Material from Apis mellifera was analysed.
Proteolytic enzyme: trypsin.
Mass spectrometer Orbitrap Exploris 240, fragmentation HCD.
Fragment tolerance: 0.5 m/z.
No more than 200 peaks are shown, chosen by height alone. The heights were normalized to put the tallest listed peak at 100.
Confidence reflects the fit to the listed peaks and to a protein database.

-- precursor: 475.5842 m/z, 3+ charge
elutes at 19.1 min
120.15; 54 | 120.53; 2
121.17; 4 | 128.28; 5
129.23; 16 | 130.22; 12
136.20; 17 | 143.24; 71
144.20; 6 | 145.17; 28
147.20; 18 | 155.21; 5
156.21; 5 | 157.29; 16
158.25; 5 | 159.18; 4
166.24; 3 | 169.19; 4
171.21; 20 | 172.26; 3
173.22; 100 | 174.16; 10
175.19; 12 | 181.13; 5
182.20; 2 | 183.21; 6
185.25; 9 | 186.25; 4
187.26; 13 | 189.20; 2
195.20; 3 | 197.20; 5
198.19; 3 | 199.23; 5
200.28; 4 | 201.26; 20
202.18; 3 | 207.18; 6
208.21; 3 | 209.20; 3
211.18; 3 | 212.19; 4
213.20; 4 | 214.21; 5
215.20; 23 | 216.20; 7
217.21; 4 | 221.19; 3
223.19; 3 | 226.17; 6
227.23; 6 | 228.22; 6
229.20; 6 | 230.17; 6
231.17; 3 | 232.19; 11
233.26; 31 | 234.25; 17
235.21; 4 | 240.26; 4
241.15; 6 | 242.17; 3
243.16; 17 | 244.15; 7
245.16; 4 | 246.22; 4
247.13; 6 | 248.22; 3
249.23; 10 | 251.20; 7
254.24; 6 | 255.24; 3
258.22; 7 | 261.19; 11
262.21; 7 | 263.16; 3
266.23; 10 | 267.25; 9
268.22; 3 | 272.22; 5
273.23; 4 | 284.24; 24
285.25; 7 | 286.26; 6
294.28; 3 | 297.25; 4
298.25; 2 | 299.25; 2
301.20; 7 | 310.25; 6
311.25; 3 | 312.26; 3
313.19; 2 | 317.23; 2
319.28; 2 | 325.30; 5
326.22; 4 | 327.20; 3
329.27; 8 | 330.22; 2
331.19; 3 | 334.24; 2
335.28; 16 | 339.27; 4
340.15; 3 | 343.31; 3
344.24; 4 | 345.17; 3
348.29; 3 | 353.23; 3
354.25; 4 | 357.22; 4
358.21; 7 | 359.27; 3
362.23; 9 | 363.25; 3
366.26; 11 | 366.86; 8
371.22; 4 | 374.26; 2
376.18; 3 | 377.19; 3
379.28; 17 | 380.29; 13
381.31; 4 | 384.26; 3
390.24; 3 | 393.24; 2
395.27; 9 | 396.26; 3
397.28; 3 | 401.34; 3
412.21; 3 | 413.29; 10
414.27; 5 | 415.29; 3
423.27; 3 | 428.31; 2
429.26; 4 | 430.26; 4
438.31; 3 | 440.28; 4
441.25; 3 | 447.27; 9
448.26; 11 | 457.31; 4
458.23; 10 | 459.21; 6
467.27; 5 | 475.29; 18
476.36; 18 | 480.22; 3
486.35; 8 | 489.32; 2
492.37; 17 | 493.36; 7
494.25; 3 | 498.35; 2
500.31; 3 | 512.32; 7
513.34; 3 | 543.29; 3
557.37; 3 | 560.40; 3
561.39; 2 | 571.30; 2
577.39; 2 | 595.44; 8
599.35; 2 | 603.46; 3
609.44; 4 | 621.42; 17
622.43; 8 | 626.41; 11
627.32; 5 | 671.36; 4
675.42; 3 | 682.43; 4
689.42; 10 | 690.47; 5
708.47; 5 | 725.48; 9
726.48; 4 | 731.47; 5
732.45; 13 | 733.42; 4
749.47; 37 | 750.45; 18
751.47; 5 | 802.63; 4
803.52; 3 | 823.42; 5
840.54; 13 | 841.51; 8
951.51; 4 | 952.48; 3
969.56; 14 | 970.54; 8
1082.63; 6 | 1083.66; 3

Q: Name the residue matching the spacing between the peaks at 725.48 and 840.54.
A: The match is aspartate (D): gap 115.06, residue mass 115.03.

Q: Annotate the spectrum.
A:
- y1, 147.20
- y2, 284.24
- y3, 413.29
- y4, 512.32
- y5, 626.41
- y6, 725.48
- y7, 840.54
- y8, 969.56
- y9, 1082.63
- b2, 171.21
- b3, 272.22
- b4, 343.31
- y1-H2O, 129.23
- y2-H2O, 266.23
- y3-H2O, 395.27
- b9-H2O^2+, 448.26
- a2, 143.24
- y4 M+1, 513.34
- y5 M+1, 627.32
- y6 M+1, 726.48
- y7 M+1, 841.51
- y8 M+1, 970.54
- y9 M+1, 1083.66

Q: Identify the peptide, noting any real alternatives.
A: AVTALEDVNVEHK
ID confidence: 0.99

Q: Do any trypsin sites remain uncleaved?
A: Missed sites: 0.

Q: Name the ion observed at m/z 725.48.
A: The signal at m/z 725.48 corresponds to y6, namely the last 6 residues (VNVEHK), charge 1+.

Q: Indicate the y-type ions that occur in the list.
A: y1, y2, y3, y4, y5, y6, y7, y8 and y9.